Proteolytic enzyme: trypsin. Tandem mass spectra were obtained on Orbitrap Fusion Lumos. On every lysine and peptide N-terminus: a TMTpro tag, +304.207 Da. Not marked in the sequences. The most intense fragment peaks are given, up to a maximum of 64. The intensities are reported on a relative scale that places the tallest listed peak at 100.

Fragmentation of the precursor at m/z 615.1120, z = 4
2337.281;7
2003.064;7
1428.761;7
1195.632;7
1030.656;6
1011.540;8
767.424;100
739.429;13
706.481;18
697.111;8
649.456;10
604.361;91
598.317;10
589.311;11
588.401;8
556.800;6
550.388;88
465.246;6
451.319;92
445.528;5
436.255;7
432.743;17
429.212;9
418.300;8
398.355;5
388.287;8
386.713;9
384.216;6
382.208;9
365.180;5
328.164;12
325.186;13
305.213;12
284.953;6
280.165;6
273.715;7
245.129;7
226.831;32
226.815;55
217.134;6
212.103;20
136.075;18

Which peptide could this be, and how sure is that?
IADYPFTTLTPNLGVVK, probability 0.99

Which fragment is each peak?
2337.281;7 [?]
2003.064;7 [?]
1428.761;7 [?]
1195.632;7 [b(8)-H2O]
1030.656;6 [y(7)]
1011.540;8 [b(6)]
767.424;100 [b(4)]
739.429;13 [a(4)]
706.481;18 [y(4)]
697.111;8 [?]
649.456;10 [y(3)]
604.361;91 [b(3)]
598.317;10 [?]
589.311;11 [?]
588.401;8 [?]
556.800;6 [?]
550.388;88 [y(2)]
465.246;6 [?]
451.319;92 [y(1)]
445.528;5 [?]
436.255;7 [?]
432.743;17 [?]
429.212;9 [?]
418.300;8 [b(1)]
398.355;5 [?]
388.287;8 [?]
386.713;9 [?]
384.216;6 [?]
382.208;9 [internal PNLG]
365.180;5 [?]
328.164;12 [?]
325.186;13 [internal PNL]
305.213;12 [whole tag]
284.953;6 [?]
280.165;6 [?]
273.715;7 [?]
245.129;7 [internal PF]
226.831;32 [?]
226.815;55 [?]
217.134;6 [internal PF-CO]
212.103;20 [internal PN]
136.075;18 [immonium Y]

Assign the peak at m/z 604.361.
m/z 604.361 corresponds to b(3), i.e. the first 3 residues (IAD), charge 1+.

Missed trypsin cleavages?
There are none.